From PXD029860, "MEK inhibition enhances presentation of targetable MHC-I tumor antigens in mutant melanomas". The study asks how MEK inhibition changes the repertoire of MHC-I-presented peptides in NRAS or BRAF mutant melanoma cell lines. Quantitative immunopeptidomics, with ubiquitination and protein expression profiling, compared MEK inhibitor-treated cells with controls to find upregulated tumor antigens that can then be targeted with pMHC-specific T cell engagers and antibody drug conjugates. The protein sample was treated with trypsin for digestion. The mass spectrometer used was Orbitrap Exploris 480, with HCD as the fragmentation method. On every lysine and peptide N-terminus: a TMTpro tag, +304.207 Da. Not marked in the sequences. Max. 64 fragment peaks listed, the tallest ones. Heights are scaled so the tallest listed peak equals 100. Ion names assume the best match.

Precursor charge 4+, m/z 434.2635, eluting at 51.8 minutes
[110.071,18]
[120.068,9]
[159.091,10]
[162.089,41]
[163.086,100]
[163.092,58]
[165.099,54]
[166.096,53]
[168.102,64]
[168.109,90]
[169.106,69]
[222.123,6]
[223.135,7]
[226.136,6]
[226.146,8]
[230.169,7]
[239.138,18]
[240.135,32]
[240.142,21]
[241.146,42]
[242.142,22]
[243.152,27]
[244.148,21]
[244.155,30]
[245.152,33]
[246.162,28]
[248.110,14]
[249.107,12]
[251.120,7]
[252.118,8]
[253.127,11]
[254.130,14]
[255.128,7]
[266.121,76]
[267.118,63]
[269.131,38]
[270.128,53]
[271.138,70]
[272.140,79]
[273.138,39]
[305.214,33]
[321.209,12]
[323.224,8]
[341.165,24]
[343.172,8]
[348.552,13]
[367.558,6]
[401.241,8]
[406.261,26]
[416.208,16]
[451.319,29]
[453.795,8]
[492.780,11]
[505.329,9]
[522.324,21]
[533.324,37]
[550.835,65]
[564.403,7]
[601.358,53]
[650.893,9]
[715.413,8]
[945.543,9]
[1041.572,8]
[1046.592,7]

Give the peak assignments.
451.32 (y1); 564.40 (y2); 453.80 (y4++); 522.32 (y5++); 348.55 (y5+++); 550.84 (y6++); 367.56 (y6+++); 601.36 (y7++); 401.24 (y7+++); 650.89 (y8++); 533.32 (b2); 492.78 (b6++); 406.26 (a1); 505.33 (a2); 110.07 (H immonium); 159.09 (W immonium); 305.21 (intact tag)

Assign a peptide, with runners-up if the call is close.
EVTGHRWLK (prob. 0.99)

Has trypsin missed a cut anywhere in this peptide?
Missed cleavage count: 1; located after R6.

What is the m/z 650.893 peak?
The peak at m/z 650.893 comes from y8++, that is, the last 8 residues (VTGHRWLK), charge 2+.